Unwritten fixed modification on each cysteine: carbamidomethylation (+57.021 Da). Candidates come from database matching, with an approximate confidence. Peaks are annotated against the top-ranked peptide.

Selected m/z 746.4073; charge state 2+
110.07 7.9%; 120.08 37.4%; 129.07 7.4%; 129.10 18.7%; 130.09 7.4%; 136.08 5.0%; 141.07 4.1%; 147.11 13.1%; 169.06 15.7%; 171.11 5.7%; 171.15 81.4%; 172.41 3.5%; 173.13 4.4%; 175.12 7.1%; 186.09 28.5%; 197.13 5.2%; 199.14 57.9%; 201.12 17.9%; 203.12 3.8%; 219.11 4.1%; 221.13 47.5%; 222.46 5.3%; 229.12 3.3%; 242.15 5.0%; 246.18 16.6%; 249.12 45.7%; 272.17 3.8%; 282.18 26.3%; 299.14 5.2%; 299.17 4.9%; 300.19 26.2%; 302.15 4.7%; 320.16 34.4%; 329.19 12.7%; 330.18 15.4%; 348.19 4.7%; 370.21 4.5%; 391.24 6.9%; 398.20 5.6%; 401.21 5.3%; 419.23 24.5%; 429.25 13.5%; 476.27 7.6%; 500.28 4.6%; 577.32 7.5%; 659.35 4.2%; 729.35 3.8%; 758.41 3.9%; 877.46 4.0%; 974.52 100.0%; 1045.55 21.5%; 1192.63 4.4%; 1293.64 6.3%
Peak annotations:
974.52  y9
171.15  a2
199.14  b2
221.13  internal TF-CO
249.12  internal TF
120.08  immonium F
320.16  internal TFA
282.18  b3-H2O
300.19  b3
419.23  internal VTFA
1045.55  y10
129.10  y1-H2O
201.12  internal VT
246.18  y2
330.18  internal VTF-H2O
429.25  b4-H2O
147.11  y1
476.27  y4
577.32  y5
130.09  y1-NH3
299.14  internal PSN
348.19  internal VTF
302.15  internal TFA-H2O
500.28  b5-H2O
1192.63  y11
173.13  internal VT-CO
219.11  internal FA
877.46  y8
229.12  internal EV
Suggested sequence: VVTFAPSNVTTEVK 0.99
Molecular formula: C67H110N16O22 | Calculated mass: 1490.7981 Da | Mass error: +1.3 ppm | Share of listed intensity explained: 80% | Cleavages seen: 9 of 13 | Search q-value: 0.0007 | Protein: Elongation factor 1-alpha (TEF, Q09069) | Protein positions: 276-289 | Taxon: Sordaria macrospora | Neutral mass: 1490.800 Da | Termini: one end was not made by the enzyme

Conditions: The analysed material came from Sordaria macrospora. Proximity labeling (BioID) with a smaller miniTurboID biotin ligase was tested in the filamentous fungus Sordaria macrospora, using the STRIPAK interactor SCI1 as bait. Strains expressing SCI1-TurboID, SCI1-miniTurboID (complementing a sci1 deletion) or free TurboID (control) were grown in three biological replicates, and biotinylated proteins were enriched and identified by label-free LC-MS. Experimental condition: material: mycelium, biotin affinity-enriched proteins; medium: Biomalt maize medium. The proteins had been digested by trypsin. Acquired on Q Exactive HF. Where isotope peaks gave a fragment's charge, it was converted to its singly charged m/z.